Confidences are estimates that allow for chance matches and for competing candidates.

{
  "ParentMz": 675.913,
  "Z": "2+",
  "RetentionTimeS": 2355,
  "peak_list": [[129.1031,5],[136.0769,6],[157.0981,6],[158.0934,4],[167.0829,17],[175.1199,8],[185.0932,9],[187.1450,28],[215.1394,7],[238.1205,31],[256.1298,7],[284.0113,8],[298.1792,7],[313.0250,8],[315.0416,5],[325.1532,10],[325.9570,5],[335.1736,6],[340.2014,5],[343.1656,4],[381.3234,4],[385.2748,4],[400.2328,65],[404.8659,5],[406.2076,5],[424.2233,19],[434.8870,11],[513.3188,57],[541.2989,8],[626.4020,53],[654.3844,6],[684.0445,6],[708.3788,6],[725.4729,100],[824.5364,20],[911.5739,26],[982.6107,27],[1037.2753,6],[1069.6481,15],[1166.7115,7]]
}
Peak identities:
m/z 157.0981: int. PS-CO
m/z 158.0934: y1-NH3
m/z 167.0829: int. PS-H2O
m/z 175.1199: y1
m/z 185.0932: int. PS
m/z 238.1205: int. APS-H2O
m/z 256.1298: int. APS
m/z 343.1656: int. PSAS
m/z 400.2328: y4
m/z 513.3188: y5
m/z 541.2989: int. PSASVV
m/z 626.4020: y6
m/z 725.4729: y7
m/z 824.5364: y8
m/z 911.5739: y9
m/z 982.6107: y10
m/z 1069.6481: y11
Peptide call: LAPSASVVLLPAGR (prob. 99%)
Backbone bonds with an ion: 9 of 13
Source protein: UBX domain-containing protein 4 (UBXN4, Q92575)
Neutral mass: 1349.811 Da

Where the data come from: Organism(s): Homo sapiens. How were the ions fragmented? By HCD.